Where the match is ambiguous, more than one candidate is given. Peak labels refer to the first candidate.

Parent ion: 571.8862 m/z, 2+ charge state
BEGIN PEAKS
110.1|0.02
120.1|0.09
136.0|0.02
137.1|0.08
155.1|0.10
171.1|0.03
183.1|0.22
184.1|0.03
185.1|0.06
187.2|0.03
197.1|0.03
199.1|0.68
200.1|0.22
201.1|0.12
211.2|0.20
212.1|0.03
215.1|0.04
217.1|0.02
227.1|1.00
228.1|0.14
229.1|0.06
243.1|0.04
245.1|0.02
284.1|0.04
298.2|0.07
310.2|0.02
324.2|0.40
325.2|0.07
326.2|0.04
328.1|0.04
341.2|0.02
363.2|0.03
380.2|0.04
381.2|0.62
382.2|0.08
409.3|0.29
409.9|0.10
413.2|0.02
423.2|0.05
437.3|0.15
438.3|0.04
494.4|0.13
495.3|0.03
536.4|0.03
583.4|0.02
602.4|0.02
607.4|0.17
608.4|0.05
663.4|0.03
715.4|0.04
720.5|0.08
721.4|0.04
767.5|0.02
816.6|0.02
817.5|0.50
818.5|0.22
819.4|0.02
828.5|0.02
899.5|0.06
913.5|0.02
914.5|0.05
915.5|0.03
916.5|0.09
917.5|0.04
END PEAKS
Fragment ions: 155.1 -> y1 +K(+8), 284.1 -> y2 +E, 381.2 -> y3 +P, 494.4 -> y4 +L, 607.4 -> y5 +L, 720.5 -> y6 +I, 817.5 -> y7 +P, 409.3 -> y7++, 916.5 -> y8 +V, 227.1 -> b2 +LL, 326.2 -> b3 +V, 423.2 -> b4 +P, 536.4 -> b5 +I, 137.1 -> y1-H2O, 363.2 -> y3-H2O, 899.5 -> y8-NH3, 199.1 -> a2, 298.2 -> a3, 382.2 -> y3 isotope, 495.3 -> y4 isotope, 608.4 -> y5 isotope, 721.4 -> y6 isotope, 818.5 -> y7 isotope, 917.5 -> y8 isotope
Proposed peptide: LLVPILLPEK(+8) (confident)
Mods: a heavy SILAC label on K10
Error: +1.1 ppm
Bond coverage: 8 of 9
Source protein: Mannose-P-dolichol utilization defect 1 protein (MPDU1, O75352)
Protein's organism: Homo sapiens
Observed mass: 1141.758 Da
Order not fixed by the main ion series: none

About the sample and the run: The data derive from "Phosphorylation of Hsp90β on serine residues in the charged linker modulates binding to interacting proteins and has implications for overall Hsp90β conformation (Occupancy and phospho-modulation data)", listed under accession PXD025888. Organism of origin: Homo sapiens. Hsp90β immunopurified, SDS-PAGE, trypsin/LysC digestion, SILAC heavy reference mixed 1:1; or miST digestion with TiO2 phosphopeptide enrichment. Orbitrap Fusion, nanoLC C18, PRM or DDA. Spectrometer: Orbitrap Fusion. The fragment scans are low resolution (about ±0.5 m/z).